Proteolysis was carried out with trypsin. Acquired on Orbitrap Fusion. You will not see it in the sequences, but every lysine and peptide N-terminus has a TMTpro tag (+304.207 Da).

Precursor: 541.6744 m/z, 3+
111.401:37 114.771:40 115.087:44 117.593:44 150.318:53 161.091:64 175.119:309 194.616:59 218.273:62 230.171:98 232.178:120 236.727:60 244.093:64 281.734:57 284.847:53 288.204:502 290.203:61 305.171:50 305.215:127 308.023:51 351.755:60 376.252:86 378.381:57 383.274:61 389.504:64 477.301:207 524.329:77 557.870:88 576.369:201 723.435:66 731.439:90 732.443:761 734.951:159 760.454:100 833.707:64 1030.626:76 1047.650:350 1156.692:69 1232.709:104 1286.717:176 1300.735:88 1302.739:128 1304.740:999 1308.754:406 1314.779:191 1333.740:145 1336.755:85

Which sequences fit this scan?
ATVPKTEIR, probability 0.98

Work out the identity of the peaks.
y2 = 288.20 | y6 = 1047.65 | y1 = 175.12 | b2 = 477.30 | b3 = 576.37 | tag ion = 305.22 | int(PKTE) = 760.45 | b1 = 376.25 | y6^2 = 524.33 | y6-NH3 = 1030.63